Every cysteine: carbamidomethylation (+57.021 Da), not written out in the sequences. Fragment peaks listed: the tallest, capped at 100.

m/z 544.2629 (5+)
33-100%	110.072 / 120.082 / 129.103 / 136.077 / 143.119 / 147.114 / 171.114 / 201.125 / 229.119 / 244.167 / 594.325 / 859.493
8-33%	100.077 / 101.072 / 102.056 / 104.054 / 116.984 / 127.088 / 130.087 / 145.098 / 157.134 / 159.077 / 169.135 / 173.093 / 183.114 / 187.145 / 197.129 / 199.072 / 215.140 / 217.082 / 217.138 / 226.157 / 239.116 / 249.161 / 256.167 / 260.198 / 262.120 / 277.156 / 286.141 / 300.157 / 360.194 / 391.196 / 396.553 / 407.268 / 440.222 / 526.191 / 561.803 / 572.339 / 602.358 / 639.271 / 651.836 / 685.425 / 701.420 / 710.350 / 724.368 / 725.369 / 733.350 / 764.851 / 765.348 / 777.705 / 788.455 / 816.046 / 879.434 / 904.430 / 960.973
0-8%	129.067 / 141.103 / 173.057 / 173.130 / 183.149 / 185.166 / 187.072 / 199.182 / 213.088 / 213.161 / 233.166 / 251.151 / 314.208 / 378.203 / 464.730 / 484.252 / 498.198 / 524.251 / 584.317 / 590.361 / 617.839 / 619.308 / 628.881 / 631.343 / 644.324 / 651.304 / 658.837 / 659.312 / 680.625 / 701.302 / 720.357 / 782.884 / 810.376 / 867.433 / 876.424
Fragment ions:
147.114 → y1 +K
260.198 → y2 +I
407.268 → y3 +F
594.325 → y9^2
396.553 → y9^3
651.836 → y10^2 +D
725.369 → y11^2 +F
782.884 → y12^2 +D
904.430 → y15^2 +GGE
960.973 → y16^2 +L
720.357 → y18^3 +TH
777.705 → y20^3 +GD
816.046 → y21^3 +N[+0.9840]
171.114 → b2 +VA
129.103 → y1-18
130.087 → y1-17
143.119 → a2
244.167 → a3
101.072 → imm(Q)
102.056 → imm(E)
104.054 → imm(M)
110.072 → imm(H)
120.082 → imm(F)
Rank 1: VATN[+0.9840]GDTHLGGEDFDQRVMEHFIK
Confidence: secure, 98%
Modified residues: deamidation on N4 | Chemical formula: C117H177N33O40S | Error: +8.4 ppm | Species: Homo sapiens | Observed mass: 2716.278 Da | Residues whose order the peaks leave open: V1-A2, G5-D6, T7-H8, G10-E12, Q16-H21

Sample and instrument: Origin (species): Homo sapiens. Tandem mass spectra were obtained by HCD.